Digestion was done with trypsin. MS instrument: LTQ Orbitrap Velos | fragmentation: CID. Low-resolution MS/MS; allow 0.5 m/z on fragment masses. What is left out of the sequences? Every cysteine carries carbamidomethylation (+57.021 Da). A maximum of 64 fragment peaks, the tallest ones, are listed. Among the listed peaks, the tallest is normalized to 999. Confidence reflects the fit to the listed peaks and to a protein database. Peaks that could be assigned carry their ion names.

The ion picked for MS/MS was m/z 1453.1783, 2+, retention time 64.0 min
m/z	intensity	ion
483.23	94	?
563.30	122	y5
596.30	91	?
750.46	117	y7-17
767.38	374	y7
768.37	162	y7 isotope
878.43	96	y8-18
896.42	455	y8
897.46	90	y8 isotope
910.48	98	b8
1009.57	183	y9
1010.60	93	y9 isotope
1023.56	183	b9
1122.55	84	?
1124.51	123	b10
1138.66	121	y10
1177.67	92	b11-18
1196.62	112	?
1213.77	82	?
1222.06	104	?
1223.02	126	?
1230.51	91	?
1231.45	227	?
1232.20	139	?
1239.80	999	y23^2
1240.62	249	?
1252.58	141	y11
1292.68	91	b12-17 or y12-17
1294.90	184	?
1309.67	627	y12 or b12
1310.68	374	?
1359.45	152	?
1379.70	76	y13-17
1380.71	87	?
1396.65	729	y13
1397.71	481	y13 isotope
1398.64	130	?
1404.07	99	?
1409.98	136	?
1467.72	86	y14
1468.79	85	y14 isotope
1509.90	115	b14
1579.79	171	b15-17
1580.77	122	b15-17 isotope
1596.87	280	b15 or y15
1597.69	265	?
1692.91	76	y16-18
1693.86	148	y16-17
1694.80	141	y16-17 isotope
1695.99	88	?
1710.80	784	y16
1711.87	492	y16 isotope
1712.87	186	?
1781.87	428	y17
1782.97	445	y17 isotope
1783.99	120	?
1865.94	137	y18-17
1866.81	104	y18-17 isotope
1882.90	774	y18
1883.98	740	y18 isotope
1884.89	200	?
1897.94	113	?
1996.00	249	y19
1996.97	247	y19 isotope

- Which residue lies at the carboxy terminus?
  K = lysine.

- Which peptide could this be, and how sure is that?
  #1 VAEQPQEQITANEASGNEIEGFSNSQK, confident, 99%

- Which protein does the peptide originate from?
  DUF1410 domain-containing protein (mhp446, Q600K9, Mesomycoplasma hyopneumoniae), residues 1464 to 1490.

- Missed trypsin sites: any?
  None were missed.

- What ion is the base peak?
  The peak at m/z 1239.80 comes from y23^2, that is, the last 23 residues (PQEQITANEASGNEIEGFSNSQK), charge 2+.

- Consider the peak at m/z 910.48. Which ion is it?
  m/z 910.48 corresponds to b8, i.e. the first 8 residues (VAEQPQEQ), charge 1+.